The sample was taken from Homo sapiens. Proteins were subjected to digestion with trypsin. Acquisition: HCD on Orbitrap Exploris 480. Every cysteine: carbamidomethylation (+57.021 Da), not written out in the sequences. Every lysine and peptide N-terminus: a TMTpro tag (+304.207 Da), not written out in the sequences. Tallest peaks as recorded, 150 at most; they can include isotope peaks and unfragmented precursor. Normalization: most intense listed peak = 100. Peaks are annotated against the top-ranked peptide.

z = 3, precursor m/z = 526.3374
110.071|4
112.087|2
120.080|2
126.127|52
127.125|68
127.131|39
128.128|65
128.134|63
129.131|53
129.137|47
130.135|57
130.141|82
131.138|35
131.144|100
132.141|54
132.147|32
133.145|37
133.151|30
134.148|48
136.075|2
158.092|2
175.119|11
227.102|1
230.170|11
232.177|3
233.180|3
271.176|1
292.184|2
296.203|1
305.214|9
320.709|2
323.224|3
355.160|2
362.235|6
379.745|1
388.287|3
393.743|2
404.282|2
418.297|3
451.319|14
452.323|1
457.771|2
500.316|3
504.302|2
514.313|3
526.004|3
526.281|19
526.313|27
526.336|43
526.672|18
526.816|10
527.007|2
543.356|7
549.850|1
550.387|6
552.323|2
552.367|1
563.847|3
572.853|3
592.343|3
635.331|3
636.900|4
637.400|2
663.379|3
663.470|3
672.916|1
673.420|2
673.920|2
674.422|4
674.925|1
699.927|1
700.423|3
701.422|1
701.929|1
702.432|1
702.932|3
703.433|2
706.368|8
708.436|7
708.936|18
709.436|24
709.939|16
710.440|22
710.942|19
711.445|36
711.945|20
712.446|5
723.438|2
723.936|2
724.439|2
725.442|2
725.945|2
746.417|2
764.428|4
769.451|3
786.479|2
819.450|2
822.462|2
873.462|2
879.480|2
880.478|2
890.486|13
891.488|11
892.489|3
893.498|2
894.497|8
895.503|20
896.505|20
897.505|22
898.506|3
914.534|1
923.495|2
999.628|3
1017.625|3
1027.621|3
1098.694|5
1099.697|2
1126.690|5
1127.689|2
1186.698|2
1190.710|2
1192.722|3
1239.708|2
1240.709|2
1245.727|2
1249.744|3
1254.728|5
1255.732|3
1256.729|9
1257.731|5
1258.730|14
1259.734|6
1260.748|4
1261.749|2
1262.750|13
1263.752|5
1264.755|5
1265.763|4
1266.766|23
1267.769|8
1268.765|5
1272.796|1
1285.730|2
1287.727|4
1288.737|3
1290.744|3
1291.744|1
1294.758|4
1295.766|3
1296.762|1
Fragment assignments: 112.087 [imm. R-NH3], 126.127 [reporter ion], 127.125 [reporter ion], 127.131 [reporter ion], 128.128 [reporter ion], 128.134 [reporter ion], 129.131 [reporter ion], 129.137 [reporter ion], 130.135 [reporter ion], 130.141 [reporter ion], 131.138 [reporter ion], 131.144 [reporter ion], 132.141 [reporter ion], 132.147 [reporter ion], 133.145 [reporter ion], 133.151 [reporter ion], 134.148 [reporter ion], 305.214 [tag ion], 320.709 [b3-NH3(2+)], 393.743 [b4(2+)], 404.282 [b1], 451.319 [y1], 452.323 [y1 13C], 457.771 [b5(2+)], 514.313 [b6(2+)], 526.336 [precursor(3+)], 526.672 [precursor(3+) 13C], 527.007 [precursor(3+) 13C2], 543.356 [b2-NH3], 550.387 [y2], 563.847 [b7(2+)], 663.470 [y3], 769.451 [b4-NH3], 786.479 [b4], 897.505 [b5-NH3], 898.506 [b5-NH3 13C], 914.534 [b5], 999.628 [a6], 1017.625 [y6], 1027.621 [b6], 1098.694 [a7], 1099.697 [a7 13C], 1126.690 [b7], 1127.689 [b7 13C]
Candidates:
* VRPQ(deam)QLVK - very high, 98%
PTMs: deamidation on Q4; Chemical formula: C59[13C]14H127N15[15N]4O18; Share of listed intensity explained: 63%; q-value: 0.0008; Observed mass: 1575.990 Da